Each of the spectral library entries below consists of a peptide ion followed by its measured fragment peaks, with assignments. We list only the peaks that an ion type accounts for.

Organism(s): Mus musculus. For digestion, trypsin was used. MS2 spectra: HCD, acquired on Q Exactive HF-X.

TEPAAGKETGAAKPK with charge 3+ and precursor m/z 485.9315
129.103 : 64 "y1-H2O", 141.102 : 21 "int PA-CO", 147.113 : 20 "y1"
169.098 : 24 "int PA", 203.103 : 100 "a2", 226.155 : 20 "y2-H2O"
231.099 : 51 "b2", 240.135 : 11 "int PAA", 244.166 : 99 "y2"
372.261 : 4 "y3", 409.236 : 43 "y13(3+)", 520.299 : 6 "y11-H2O(2+)"
529.306 : 25 "y11(2+)", 564.825 : 24 "y12(2+)", 571.359 : 12 "y6"
613.351 : 71 "y13(2+)", 672.404 : 8 "y7", 801.451 : 9 "y8"
1057.599 : 3 "y11"
Conf.: 99%

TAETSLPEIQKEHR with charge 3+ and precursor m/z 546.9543
145.097 : 100 "a2", 173.092 : 65 "b2", 175.119 : 45 "y1"
300.119 : 13 "int ETS-H2O", 302.134 : 9 "b3", 312.178 : 16 "y2"
318.130 : 8 "int ETS", 340.189 : 8 "y5-H2O(2+)", 441.220 : 8 "y3"
518.780 : 96 "y8(2+)", 618.838 : 14 "y10(2+)", 669.362 : 21 "y11(2+)"
697.370 : 13 "y5", 733.883 : 21 "y12(2+)", 810.458 : 9 "y6"
939.501 : 5 "y7", 1019.522 : 3 "y8-NH3", 1036.553 : 50 "y8"
1149.627 : 2 "y9", 1236.660 : 2 "y10"
Conf.: 99%

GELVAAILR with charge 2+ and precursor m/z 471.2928
72.081 : 20 "immonium V", 84.045 : 4 "immonium E-H2O", 86.097 : 100 "immonium L/I"
159.077 : 23 "a2", 175.119 : 21 "y1", 185.165 : 23 "int LV-CO"
187.071 : 46 "b2", 213.159 : 10 "int LV", 271.177 : 6 "y2-NH3"
272.159 : 6 "a3", 288.203 : 4 "y2", 300.155 : 35 "b3"
355.233 : 3 "int LVAA", 384.264 : 2 "y3-NH3", 401.289 : 6 "y3"
462.287 : 2 "precursor-H2O(2+)", 543.361 : 79 "y5", 642.429 : 39 "y6"
755.513 : 17 "y7"
Conf.: 99%

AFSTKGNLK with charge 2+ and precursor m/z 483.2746
74.061 : 2 "immonium T", 84.081 : 17 "immonium K-NH3", 86.097 : 12 "immonium L/I"
120.081 : 63 "immonium F", 129.102 : 37 "y1-H2O", 147.113 : 27 "y1"
191.118 : 100 "a2", 219.113 : 26 "b2", 374.221 : 23 "y7(2+)"
431.261 : 17 "y4", 447.756 : 18 "y8(2+)", 559.357 : 10 "y5"
660.406 : 13 "y6", 706.349 : 3 "b7", 730.412 : 4 "y7-NH3"
747.436 : 47 "y7", 801.424 : 1 "b8-H2O", 819.432 : 2 "b8"
894.505 : 3 "y8"
Conf.: 99%